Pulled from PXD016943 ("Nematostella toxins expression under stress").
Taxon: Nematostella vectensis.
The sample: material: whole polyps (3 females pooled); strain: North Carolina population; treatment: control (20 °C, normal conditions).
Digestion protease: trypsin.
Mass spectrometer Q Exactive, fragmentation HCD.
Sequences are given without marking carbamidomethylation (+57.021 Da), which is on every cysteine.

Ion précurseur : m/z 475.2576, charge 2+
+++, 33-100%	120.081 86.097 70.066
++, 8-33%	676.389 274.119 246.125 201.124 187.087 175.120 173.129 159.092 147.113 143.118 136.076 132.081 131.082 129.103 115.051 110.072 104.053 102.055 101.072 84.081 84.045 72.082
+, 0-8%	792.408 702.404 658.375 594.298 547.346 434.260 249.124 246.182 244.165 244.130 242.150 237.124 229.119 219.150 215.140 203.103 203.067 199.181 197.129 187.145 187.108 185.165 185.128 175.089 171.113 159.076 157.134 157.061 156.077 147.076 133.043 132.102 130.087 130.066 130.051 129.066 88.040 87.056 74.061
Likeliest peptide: SWELTSVK (prob. 98%)
Mods: none | Chemical formula: C43H68N10O14 | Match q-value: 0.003 | Protein match: PX domain-containing protein (NEMVEDRAFT_v1g87802, A7RNQ3) | Species: Nematostella vectensis
Peak identities: 72.082 (imm(V)), 74.061 (imm(T)), 84.045 (imm(E-H2O)), 84.081 (imm(K-NH3)), 86.097 (imm(L/I)), 102.055 (imm(E)), 129.103 (y1-H2O), 130.087 (y1-NH3), 147.113 (y1), 159.092 (imm(W)), 246.125 (a2), 246.182 (y2), 274.119 (b2), 434.260 (y4), 547.346 (y5), 658.375 (y6-H2O), 676.389 (y6)